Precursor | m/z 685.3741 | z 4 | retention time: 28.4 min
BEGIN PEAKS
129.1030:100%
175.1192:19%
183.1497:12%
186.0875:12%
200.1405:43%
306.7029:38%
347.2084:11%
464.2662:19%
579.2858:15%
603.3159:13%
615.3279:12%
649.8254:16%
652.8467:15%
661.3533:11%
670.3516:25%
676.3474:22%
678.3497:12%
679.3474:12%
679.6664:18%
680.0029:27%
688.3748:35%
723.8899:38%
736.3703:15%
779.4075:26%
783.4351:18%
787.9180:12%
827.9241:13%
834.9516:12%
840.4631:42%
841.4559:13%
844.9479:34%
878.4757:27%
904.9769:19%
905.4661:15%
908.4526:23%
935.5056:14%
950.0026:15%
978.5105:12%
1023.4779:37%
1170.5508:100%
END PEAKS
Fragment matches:
* 175.1192 = y1
* 603.3159 = y10^2+
* 652.8467 = y11^2+
* 688.3748 = y12^2+
* 723.8899 = y13^2+
* 787.9180 = y14^2+
* 844.9479 = y15^2+
* 950.0026 = y17^2+
* 978.5105 = y18^2+
* 670.3516 = b6
* 783.4351 = b7
* 840.4631 = b8
* 779.4075 = y14-NH3^2+
Candidate peptides: {"RAELEALGPINQAAVTEYPALAERR": 0.90}
Modifications: none; Calculated mass: 2737.4511 Da; Precursor error: +5.9 ppm; Bond coverage: 10 of 24; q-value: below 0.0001; Protein: Chromosome partition protein Smc (smc, A0A8S0WHI2); Organism: Acididesulfobacillus acetoxydans
Looks chimeric with: AKFDETVDAAFR, charge 2, m/z 685.34; its peaks: b2 200.1405, b3 347.2084, y5 579.2858, y8 908.4526, y9 1023.4779

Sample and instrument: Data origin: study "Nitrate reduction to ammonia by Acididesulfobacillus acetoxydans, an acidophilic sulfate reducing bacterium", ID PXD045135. This sample is of Acididesulfobacillus acetoxydans origin. Recorded for this sample: strain: DSM 29876; material: cells; medium: anoxic basal medium with glycerol and yeast extract; time: mid-exponential phase; treatment: sulfate as electron acceptor (20 mM sulfate). Proteins were proteolysed with trypsin. Which instrument and fragmentation? Orbitrap Exploris 480 and HCD.